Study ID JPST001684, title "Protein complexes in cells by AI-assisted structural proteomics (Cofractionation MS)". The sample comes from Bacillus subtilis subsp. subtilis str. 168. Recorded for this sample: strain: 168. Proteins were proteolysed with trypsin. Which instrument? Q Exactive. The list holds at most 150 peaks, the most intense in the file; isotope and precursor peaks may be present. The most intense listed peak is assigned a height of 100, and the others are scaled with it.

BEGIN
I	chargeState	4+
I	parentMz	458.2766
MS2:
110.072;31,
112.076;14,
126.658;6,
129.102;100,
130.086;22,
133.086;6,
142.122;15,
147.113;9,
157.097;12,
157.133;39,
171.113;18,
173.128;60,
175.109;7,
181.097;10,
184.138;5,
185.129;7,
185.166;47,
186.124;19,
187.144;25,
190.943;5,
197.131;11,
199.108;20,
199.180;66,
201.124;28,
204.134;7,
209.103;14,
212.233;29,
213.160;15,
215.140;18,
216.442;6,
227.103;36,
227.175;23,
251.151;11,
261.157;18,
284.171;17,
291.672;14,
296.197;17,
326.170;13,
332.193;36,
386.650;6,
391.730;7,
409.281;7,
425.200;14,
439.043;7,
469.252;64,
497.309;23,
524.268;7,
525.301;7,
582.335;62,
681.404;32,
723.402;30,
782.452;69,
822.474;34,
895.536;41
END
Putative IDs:
* LGKPTPEVILTVLHAGGK, very strong
Chemical formula: C84H144N22O23; Calculated monoisotopic mass: 1829.0775 Da; Share of listed intensity explained: 83%; Source protein: DNA topoisomerase 4 subunit B (parE, Q59192); Location: 88-105; Protein's organism: Bacillus subtilis; Order not fixed by the main ion series: L1-G2, K3-T5, P6-E7
Annotation: 129.10: y1-18, 782.45: y8, 199.18: int IL-28, 469.25: y5, 582.34: y6, 173.13: int TV-28, 185.17: int VI-28, 895.54: y9, 332.19: y4, 227.10: int PE, 822.47: b8, 681.40: y7, 110.07: Imm-H, 723.40: b7, 201.12: int TV, 187.14: int LT-28, 497.31: b5, 227.18: int IL, 130.09: y1-17, 199.11: int PT, 186.12: y2-18, 215.14: int LT, 171.11: b2, 261.16: y3, 213.16: int VI, 209.10: int HA, 291.67: y6(2+), 425.20: int PTPE, 326.17: int PEV, 251.15: int LH, 197.13: int LT-18, 181.10: int PT-18, 147.11: y1, 204.13: y2, 524.27: int PTPEV, 391.73: y8(2+)